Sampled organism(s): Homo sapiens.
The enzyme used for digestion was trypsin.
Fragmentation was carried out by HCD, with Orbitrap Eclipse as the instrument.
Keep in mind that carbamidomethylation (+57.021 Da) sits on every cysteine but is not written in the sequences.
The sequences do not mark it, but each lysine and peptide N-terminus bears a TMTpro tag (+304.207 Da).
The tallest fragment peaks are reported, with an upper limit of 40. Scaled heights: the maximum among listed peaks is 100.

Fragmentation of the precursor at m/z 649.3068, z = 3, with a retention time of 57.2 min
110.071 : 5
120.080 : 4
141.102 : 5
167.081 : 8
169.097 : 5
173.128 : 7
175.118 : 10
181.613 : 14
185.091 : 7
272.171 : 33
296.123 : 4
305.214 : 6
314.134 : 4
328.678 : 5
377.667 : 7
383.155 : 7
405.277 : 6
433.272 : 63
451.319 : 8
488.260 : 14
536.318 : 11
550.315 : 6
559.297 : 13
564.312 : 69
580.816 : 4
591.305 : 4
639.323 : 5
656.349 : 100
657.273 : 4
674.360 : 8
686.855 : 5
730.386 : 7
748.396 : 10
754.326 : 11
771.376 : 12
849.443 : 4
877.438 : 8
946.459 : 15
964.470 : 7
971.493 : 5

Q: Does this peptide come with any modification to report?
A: Yes, list phosphorylation on S12.

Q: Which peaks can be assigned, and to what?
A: imm. F at 120.08 | int PA-CO at 141.10 | int PS-H2O at 167.08 | int PA at 169.10 | y_1 at 175.12 | int PS at 185.09 | y_2 at 272.17 | int PSE-H2O at 296.12 | intact tag at 305.21 | int PSE at 314.13 | y_6-H3PO4 2+ at 328.68 | y_6 2+ at 377.67 | a_1 at 405.28 | b_1 at 433.27 | y_4-H3PO4 at 488.26 | a_2 at 536.32 | y_5-H3PO4 at 559.30 | b_2 at 564.31 | y_6-H3PO4 at 656.35 | y_5 at 657.27 | b_4-H2O at 730.39 | b_4 at 748.40 | y_6 at 754.33 | y_7-H3PO4 at 771.38 | a_5 at 849.44 | b_5 at 877.44 | b_6-H2O at 946.46 | b_6 at 964.47 | y_9-H3PO4 at 971.49

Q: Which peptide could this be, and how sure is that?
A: QMPSESLDPAFS[+79.9663]PR
Est. probability: 99%

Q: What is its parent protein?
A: BRISC complex subunit Abraxas 2 (ABRAXAS2, Q15018), residues 269 to 282.

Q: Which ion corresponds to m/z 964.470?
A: m/z 964.470: b_6, the first 6 residues (QMPSES), charge 1+.

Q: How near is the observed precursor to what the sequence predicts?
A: Using the theoretical m/z of 649.3065, one obtains an error of +0.4 ppm.

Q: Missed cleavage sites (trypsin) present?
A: None.